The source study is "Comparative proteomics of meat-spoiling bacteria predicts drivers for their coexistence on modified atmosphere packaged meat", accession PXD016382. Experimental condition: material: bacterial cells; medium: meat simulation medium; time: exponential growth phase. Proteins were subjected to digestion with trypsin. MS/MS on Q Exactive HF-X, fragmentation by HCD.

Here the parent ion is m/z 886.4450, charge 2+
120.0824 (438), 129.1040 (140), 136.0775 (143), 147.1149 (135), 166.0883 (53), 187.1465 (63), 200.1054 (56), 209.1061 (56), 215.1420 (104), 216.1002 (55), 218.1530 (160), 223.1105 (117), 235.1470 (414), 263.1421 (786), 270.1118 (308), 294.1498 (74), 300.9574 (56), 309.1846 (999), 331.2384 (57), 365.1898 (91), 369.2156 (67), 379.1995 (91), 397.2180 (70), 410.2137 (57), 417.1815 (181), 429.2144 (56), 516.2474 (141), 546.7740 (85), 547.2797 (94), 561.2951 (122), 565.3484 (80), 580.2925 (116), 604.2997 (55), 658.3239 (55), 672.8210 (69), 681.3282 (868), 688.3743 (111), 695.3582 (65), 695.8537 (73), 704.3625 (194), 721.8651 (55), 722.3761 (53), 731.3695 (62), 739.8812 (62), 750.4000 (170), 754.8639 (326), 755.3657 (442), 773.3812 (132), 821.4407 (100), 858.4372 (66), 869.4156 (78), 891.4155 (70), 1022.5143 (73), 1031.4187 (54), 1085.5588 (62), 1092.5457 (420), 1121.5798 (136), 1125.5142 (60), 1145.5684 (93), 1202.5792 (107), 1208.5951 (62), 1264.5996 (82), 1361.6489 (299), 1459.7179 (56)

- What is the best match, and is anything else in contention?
  AHASNVGIASNVSQAAAGF
Certainty: very strong, 99%
Lower-ranked matches: n/a

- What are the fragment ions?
  120.0824 [imm. F] | 166.0883 [y1] | 209.1061 [b2] | 223.1105 [y2] | 294.1498 [y3] | 365.1898 [y4] | 561.2951 [b12²⁺] | 580.2925 [b6] | 695.3582 [b15-H2O²⁺] | 695.8537 [b15-NH3²⁺] | 704.3625 [b15²⁺] | 731.3695 [b16-NH3²⁺] | 739.8812 [b16²⁺] | 750.4000 [b8] | 821.4407 [b9] | 1022.5143 [b11] | 1121.5798 [b12]

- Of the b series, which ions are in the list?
  b2, b6, b8, b9, b11, b12, b15 and b16.

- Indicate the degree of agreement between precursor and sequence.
  Calculated m/z 886.4397 implies an error of +5.9 ppm.

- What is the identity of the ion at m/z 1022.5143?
  That's b11 at m/z 1022.5143, in other words the first 11 residues (AHASNVGIASN), charge 1+.